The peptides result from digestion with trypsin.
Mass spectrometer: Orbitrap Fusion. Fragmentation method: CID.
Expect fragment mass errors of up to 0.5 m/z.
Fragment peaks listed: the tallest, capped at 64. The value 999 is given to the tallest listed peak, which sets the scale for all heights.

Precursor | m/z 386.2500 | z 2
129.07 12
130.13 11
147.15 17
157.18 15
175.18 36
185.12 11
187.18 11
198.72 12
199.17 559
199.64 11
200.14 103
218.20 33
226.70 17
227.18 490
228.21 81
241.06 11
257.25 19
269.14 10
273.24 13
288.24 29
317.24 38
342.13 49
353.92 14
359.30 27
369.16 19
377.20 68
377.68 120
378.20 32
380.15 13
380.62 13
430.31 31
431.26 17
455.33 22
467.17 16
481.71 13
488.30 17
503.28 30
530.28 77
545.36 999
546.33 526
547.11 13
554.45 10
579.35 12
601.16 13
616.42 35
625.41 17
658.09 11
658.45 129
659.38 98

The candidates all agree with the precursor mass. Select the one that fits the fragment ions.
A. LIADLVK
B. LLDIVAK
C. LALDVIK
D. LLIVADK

Answer: B
Ion types: b and y; matched: 7 for A, 12 for B, 5 for C and 6 for D.

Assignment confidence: 0.99
Fragment matches: y5 545.36, a2 199.17, b2 227.18, y6 658.45, parent-H2O^2 377.20, b3 342.13, y3 317.24, y2 218.20, y4 430.31, b4 455.33